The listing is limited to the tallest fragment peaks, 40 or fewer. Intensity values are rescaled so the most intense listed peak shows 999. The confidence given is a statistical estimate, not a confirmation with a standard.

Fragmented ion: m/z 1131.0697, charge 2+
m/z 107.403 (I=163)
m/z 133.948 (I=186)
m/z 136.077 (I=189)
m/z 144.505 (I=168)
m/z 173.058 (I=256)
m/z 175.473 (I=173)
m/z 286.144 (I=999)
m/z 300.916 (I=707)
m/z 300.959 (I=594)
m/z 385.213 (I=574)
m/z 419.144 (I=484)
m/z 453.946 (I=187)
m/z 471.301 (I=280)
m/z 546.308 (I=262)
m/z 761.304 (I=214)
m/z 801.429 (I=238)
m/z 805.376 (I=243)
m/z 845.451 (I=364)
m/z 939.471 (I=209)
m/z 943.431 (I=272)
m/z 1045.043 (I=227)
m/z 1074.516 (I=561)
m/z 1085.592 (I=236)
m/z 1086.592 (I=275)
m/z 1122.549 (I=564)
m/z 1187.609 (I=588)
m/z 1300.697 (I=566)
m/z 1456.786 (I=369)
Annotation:
ion	m/z
y(4)	546.308
y(7) +ALD	845.451
y(11)	1300.697
y(14) 2+ +TSI	801.429
y(18) 2+	1045.043
b(1) +(carb)-E	173.058
b(2) +L	286.144
b(3) +V	385.213
b(6) +C(cam)DT	761.304
b(9) +SII	1074.516
b(10) +L	1187.609
b(8)-H2O	943.431
precursor-NH3 2+	1122.549
Top hit: (carb)-ELVC(cam)DTSIILNDALDENKR
Conf.: 90%
PTMs: carbamylation on the N-terminus and carbamidomethylation on C4; Molecular formula: C93H157N27O36S; Theoretical neutral mass: 2260.1005 Da; Mass error: +10.8 ppm; Bonds covered: 10 of 18; Species: Brochothrix thermosphacta; Precursor neutral mass: 2260.125 Da

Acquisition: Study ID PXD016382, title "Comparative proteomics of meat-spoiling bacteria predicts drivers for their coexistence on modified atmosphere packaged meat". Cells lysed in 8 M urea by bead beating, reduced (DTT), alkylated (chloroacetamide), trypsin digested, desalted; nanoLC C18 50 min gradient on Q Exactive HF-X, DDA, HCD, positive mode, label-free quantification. Conditions of this sample: material: bacterial cells; medium: meat simulation medium; time: exponential growth phase. The sample was digested using trypsin. Acquisition: HCD on Q Exactive HF-X.